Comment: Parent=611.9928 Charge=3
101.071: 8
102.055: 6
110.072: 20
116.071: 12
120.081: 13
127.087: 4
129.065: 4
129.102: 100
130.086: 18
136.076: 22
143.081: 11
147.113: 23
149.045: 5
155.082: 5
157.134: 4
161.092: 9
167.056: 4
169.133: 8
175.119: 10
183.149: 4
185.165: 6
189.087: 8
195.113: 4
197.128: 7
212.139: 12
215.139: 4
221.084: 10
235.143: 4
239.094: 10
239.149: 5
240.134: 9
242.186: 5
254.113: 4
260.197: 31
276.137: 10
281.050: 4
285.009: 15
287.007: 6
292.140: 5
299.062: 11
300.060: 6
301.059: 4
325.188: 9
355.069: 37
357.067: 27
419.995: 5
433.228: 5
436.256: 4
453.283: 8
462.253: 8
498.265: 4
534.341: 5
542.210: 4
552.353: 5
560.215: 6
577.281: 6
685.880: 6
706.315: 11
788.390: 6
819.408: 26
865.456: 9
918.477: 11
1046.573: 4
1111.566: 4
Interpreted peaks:
y1: 147.113
y2: 260.197
y4: 462.253
y5: 577.281
y7: 819.408
y8: 918.477
y9: 1046.573
y12²⁺: 685.880
b2: 189.087
b7: 788.390
y1-H2O: 129.102
y1-NH3: 130.086
y2-H2O: 242.186
y15-NH3²⁺: 865.456
a2: 161.092
internal PVQ: 325.188
internal KPVQ: 453.283
internal PVQKV: 552.353
imm Q: 101.071
imm E: 102.055
Candidate peptides:
1. STM[+15.9949]KPVQKVLEDSDLK (0.99)
PTMs: oxidation on M3
Calculated mass: 1832.9554 Da
Error: +0.7 ppm
Explained intensity: 45%
From protein: Endoplasmic reticulum chaperone BiP (HSPA5, P11021)
Protein positions: 337-352
Protein's organism: Homo sapiens
Precursor neutral mass: 1832.957 Da

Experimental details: organism=Homo sapiens. Experimental condition: material: primary fibroblasts; treatment: interleukin 1-beta; extract: cytoplasmic fraction; method: Q Exactive, data-dependent, label-free. Protease for the digest: trypsin. How were the ions fragmented? By HCD.